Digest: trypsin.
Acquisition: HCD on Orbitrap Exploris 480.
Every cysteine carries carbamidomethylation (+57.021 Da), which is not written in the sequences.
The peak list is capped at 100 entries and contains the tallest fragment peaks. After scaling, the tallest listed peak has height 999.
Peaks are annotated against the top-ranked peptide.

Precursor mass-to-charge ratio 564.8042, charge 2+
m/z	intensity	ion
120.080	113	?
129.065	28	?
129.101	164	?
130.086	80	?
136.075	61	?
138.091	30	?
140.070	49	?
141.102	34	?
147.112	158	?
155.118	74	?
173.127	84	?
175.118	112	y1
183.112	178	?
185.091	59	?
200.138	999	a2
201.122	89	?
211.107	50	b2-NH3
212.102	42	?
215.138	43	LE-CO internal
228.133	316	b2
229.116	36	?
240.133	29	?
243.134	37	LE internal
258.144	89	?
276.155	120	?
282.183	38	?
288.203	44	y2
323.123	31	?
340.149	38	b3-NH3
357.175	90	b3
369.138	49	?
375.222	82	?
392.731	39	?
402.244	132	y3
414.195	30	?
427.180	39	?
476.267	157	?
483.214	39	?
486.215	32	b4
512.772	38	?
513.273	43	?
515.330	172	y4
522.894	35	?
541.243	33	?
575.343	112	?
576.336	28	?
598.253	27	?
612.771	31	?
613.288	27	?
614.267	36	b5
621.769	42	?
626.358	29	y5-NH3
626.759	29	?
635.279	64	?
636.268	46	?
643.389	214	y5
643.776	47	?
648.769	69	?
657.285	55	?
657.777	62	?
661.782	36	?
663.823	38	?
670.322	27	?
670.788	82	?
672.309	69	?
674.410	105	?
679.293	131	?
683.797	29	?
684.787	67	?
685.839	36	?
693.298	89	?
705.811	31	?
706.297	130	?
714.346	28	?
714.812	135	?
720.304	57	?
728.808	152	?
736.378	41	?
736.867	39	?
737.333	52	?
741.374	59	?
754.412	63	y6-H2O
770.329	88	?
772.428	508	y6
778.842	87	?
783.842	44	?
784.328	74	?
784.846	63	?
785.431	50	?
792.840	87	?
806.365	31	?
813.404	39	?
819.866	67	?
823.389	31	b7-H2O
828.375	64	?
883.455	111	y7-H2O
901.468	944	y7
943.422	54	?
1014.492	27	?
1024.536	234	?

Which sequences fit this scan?
NLEEQLNLR (99%)